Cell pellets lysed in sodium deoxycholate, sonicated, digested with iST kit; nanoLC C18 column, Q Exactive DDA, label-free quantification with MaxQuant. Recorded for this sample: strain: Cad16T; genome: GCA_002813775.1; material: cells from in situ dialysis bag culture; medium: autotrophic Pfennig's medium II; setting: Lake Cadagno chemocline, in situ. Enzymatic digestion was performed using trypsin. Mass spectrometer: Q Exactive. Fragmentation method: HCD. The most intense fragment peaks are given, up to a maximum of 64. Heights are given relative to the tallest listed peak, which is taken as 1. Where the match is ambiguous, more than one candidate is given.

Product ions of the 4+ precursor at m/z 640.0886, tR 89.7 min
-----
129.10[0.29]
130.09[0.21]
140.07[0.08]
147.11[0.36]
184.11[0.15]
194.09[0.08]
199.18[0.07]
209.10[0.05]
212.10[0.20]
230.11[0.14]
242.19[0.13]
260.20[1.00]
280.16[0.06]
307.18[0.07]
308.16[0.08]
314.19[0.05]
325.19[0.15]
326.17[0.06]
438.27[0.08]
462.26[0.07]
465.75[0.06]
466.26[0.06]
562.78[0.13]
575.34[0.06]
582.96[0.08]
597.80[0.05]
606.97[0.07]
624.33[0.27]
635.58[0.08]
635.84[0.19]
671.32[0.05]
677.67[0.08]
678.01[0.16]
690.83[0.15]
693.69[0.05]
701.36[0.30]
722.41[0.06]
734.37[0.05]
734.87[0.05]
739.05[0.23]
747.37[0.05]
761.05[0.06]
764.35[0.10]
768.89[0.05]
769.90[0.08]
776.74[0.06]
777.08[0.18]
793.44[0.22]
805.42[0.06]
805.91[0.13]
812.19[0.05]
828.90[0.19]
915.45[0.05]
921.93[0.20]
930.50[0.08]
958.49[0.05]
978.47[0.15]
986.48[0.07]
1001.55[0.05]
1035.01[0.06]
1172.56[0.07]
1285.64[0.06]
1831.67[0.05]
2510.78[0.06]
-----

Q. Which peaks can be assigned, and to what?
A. 147.11 y1 +K | 260.20 y2 +L | 462.26 y4 +SD | 575.34 y5 +I | 722.41 y6 +F | 793.44 y7 +A | 930.50 y8 +H | 465.75 y8++ | 1001.55 y9 +A | 958.49 y17++ | 677.67 y18+++ +D | 701.36 y19+++ +A | 739.05 y20+++ +I | 776.74 y21+++ +L | 230.11 b2 +QT | 129.10 y1-H2O | 130.09 y1-NH3 | 242.19 y2-H2O | 1285.64 y12-NH3 | 212.10 b2-H2O | 325.19 b3-H2O | 326.17 b3-NH3 | 438.27 b4-H2O | 624.33 b6-H2O | 734.37 b13-H2O++ | 769.90 b14-H2O++ | 805.42 b15-H2O++ | 635.58 precursor-H2O++++ | 209.10 internal-AH | 466.26 y8++ isotope | 635.84 precursor-H2O++++ isotope | 678.01 y18+++ isotope | 734.87 b13-H2O++ isotope

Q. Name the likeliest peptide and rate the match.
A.
1. QTLIADTRQEVTEAAHAFISDLK: confident

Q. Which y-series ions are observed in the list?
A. y1, y2, y4, y5, y6, y7, y8, y9, y17, y18, y19, y20 and y21.

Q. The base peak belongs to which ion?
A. Peak m/z 260.20 -> y2: the last 2 residues (LK), charge 1+.

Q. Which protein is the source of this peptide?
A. Uncharacterized protein (THSYN_18700, A0A2K8UB13), residues 23 to 45 (other genes whose proteins hold it: 1).